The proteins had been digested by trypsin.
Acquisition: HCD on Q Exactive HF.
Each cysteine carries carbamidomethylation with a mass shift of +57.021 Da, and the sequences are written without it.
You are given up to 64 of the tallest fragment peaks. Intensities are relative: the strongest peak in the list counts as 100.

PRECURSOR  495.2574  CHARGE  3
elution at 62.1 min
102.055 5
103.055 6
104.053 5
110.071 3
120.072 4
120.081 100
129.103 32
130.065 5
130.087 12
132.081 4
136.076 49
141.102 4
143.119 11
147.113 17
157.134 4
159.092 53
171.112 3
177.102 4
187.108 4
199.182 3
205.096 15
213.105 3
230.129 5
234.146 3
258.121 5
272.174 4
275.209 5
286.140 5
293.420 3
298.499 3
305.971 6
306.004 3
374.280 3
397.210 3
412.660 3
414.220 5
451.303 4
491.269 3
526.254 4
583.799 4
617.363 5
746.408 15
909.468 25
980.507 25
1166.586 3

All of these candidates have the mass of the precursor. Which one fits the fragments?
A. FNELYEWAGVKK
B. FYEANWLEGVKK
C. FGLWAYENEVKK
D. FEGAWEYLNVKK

Best fit: C
The b and y ions that match come to 4 for A, 3 for B, 10 for C and 3 for D.

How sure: very high
Ions assigned: immonium F = 120.081 | immonium W = 159.092 | immonium Y = 136.076 | y1-H2O = 129.103 | y7 = 909.468 | y8 = 980.507 | y1 = 147.113 | b2 = 205.096 | y6 = 746.408 | y1-NH3 = 130.087 | internal GL-CO = 143.119 | y2 = 275.209 | immonium E = 102.055 | y5 = 617.363 | a2 = 177.102 | y9^2+ = 583.799 | y3 = 374.280 | y9 = 1166.586 | internal GL = 171.112